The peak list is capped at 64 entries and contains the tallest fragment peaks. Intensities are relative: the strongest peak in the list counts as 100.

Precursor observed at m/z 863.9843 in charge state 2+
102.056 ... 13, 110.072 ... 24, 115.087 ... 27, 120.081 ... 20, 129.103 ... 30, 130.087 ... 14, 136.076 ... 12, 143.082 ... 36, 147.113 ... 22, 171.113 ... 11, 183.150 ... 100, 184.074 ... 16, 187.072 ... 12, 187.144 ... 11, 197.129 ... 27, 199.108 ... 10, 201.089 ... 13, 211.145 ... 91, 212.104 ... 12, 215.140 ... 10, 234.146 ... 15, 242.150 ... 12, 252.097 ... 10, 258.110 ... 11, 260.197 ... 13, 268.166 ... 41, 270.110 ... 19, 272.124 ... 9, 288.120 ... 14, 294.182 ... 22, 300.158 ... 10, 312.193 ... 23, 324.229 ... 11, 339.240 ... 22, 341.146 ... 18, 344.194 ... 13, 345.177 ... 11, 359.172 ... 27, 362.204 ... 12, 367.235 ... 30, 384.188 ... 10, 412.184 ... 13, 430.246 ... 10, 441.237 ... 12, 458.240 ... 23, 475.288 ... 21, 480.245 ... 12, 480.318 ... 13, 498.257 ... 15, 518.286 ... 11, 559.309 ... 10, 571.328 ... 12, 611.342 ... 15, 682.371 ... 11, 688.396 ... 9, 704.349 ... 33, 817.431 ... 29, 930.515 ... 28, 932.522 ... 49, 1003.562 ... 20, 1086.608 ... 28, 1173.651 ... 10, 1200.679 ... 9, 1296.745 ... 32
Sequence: LPITEGLAPFNVLQSK, fairly confident, 90%
Modifications: none
Calculated monoisotopic mass: 1725.9665 Da
Precursor mass error: -7.2 ppm
Matched intensity: 51%
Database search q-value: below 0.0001
Taxon: Neurospora crassa
Neutral mass: 1725.954 Da
Residues whose order the peaks leave open: L1-P2, T4-G6, P9-F10, N11-V12
Annotated peaks:
102.056 ... 13 [E immonium], 110.072 ... 24 [unassigned], 115.087 ... 27 [unassigned], 120.081 ... 20 [F immonium], 129.103 ... 30 [y1-H2O], 130.087 ... 14 [y1-NH3], 136.076 ... 12 [unassigned], 143.082 ... 36 [unassigned], 147.113 ... 22 [y1], 171.113 ... 11 [unassigned], 183.150 ... 100 [a2], 184.074 ... 16 [unassigned], 187.072 ... 12 [unassigned], 187.144 ... 11 [unassigned], 197.129 ... 27 [unassigned], 199.108 ... 10 [unassigned], 201.089 ... 13 [unassigned], 211.145 ... 91 [b2], 212.104 ... 12 [unassigned], 215.140 ... 10 [unassigned], 234.146 ... 15 [y2], 242.150 ... 12 [GLA internal], 252.097 ... 10 [unassigned], 258.110 ... 11 [unassigned], 260.197 ... 13 [unassigned], 268.166 ... 41 [unassigned], 270.110 ... 19 [TEG-H2O internal], 272.124 ... 9 [unassigned], 288.120 ... 14 [TEG internal], 294.182 ... 22 [PIT-H2O internal], 300.158 ... 10 [EGL internal], 312.193 ... 23 [PIT internal], 324.229 ... 11 [b3], 339.240 ... 22 [unassigned], 341.146 ... 18 [unassigned], 344.194 ... 13 [y3-H2O], 345.177 ... 11 [y3-NH3], 359.172 ... 27 [PFN internal], 362.204 ... 12 [y3], 367.235 ... 30 [unassigned], 384.188 ... 10 [unassigned], 412.184 ... 13 [unassigned], 430.246 ... 10 [unassigned], 441.237 ... 12 [PITE internal], 458.240 ... 23 [PFNV internal], 475.288 ... 21 [y4], 480.245 ... 12 [unassigned], 480.318 ... 13 [unassigned], 498.257 ... 15 [PITEG internal], 518.286 ... 11 [unassigned], 559.309 ... 10 [unassigned], 571.328 ... 12 [PFNVL internal], 611.342 ... 15 [b6], 682.371 ... 11 [unassigned], 688.396 ... 9 [y6], 704.349 ... 33 [unassigned], 817.431 ... 29 [unassigned], 930.515 ... 28 [unassigned], 932.522 ... 49 [y8], 1003.562 ... 20 [y9], 1086.608 ... 28 [unassigned], 1173.651 ... 10 [unassigned], 1200.679 ... 9 [unassigned], 1296.745 ... 32 [unassigned]

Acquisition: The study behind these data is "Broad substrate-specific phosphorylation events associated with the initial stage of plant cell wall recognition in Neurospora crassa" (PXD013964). Sampled organism(s): Neurospora crassa. Sample details: strain: FGSC 2489; genotype: wild type; medium: Vogel's salts, pre-grown on 2% sucrose; treatment: D-xylose; dose: 2 mM; time: 2 minute. Proteins were subjected to digestion with trypsin. Measurements were performed with Q Exactive as the instrument.